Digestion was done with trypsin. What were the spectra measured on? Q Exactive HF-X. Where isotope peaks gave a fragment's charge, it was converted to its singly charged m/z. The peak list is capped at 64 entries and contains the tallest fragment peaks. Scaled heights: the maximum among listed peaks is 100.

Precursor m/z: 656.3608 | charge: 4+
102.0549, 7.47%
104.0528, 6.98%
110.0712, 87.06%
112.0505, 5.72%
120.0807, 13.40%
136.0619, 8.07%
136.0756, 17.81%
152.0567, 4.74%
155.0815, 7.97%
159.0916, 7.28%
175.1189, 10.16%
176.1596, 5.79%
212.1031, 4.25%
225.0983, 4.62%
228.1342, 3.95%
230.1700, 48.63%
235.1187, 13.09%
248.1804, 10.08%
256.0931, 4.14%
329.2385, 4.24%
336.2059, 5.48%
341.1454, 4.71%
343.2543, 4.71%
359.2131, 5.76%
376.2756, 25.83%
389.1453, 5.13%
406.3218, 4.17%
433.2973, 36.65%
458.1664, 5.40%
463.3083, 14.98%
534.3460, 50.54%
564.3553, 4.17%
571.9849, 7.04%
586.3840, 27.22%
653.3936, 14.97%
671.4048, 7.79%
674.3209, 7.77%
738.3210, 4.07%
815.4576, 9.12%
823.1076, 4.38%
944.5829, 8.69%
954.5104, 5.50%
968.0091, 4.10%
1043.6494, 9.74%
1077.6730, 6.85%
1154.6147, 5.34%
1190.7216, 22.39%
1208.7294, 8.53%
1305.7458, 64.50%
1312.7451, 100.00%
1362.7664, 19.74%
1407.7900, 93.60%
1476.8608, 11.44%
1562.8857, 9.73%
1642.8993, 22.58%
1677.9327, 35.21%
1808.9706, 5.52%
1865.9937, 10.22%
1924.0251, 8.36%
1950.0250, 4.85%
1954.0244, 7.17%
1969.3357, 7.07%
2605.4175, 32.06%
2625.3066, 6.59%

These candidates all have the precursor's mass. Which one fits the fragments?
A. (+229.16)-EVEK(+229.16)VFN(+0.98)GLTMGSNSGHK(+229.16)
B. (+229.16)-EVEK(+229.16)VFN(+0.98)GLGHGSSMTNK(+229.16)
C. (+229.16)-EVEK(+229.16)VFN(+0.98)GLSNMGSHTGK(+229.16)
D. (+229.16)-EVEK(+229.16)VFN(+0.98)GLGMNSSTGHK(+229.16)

Pick C, (+229.16)-EVEK(+229.16)VFN(+0.98)GLSNMGSHTGK(+229.16). b and y ions matched: 7 for A, 7 for B, 13 for C and 9 for D.

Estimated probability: 98%
Interpreted peaks:
376.2756	y1
433.2973	y2
534.3460	y3
671.4048	y4
336.2059	y4(2+)
815.4576	y6
359.2131	b1
944.5829	b4
1043.6494	b5
1190.7216	b6
1305.7458	b7
1362.7664	b8
1562.8857	b10
653.3936	y4-H2O
968.0091	b14-NH3(2+)
102.0549	E immonium
104.0528	M immonium
110.0712	H immonium
120.0807	F immonium
230.1700	intact tag